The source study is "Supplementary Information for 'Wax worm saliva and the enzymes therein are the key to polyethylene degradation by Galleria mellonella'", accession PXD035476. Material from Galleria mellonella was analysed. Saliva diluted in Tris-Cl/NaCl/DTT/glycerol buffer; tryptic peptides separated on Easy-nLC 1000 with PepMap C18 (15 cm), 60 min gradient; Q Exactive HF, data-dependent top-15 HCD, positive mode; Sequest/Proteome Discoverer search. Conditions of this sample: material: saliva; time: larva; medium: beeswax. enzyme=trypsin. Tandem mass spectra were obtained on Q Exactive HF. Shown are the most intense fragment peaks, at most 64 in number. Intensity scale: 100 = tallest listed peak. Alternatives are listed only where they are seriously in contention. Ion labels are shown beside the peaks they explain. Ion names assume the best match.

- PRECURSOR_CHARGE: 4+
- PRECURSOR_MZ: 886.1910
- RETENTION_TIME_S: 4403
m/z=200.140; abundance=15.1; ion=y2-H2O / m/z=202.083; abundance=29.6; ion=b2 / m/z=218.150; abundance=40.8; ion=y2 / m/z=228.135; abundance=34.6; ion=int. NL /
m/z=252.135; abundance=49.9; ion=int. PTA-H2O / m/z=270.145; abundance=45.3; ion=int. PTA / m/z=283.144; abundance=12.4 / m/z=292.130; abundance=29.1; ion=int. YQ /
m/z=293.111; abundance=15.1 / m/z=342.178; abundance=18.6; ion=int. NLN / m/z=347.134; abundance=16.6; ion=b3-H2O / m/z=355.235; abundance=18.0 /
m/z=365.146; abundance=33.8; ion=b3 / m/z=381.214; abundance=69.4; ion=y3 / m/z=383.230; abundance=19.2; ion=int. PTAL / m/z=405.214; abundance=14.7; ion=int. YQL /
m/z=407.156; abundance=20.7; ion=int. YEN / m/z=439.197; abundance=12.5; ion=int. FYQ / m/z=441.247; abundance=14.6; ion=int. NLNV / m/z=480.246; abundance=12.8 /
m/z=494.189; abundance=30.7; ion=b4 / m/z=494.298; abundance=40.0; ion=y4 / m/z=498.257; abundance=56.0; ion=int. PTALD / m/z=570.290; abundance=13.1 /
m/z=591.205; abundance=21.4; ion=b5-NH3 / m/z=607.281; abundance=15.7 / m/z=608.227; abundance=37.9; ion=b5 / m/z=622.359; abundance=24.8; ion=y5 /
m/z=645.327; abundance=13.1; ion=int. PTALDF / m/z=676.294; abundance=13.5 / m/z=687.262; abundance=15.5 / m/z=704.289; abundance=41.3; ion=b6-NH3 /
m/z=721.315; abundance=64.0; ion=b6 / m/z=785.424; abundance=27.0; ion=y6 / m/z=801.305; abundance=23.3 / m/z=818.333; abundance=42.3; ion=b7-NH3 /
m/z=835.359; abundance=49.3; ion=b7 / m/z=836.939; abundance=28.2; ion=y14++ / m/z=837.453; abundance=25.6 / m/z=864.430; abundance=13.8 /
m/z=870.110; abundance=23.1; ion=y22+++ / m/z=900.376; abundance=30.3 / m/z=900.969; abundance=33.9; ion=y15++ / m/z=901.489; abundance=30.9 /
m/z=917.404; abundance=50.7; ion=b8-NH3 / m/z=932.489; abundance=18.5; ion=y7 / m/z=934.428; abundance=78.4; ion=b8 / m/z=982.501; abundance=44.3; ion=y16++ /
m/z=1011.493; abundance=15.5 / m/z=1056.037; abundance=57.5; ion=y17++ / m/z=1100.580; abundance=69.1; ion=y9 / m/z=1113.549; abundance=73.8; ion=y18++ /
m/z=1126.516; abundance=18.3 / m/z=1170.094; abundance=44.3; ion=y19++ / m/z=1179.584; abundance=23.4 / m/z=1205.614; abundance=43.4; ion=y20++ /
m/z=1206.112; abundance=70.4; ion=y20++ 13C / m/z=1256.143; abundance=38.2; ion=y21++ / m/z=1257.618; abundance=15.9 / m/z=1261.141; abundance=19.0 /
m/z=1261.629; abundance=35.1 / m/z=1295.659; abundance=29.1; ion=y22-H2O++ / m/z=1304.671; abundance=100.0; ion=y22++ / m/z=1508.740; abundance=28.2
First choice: NSYENLNVPTALDFYQTSLRDPAFYQLYAK
Confidence: 0.99
Other candidates: none close
Elemental formula: C163H237N39O50; Error: +4.2 ppm; Matched intensity: 81%; Backbone bonds with an ion: 22 of 29; Source protein: Arylphorin-like (LOC113516215, A0ABM3N0F0); Residues: 405-434; Species: Galleria mellonella; Measured neutral mass: 3540.735 Da; Stretches of unproven order: N1-S2, T17-D21, P22-A23, A29-K30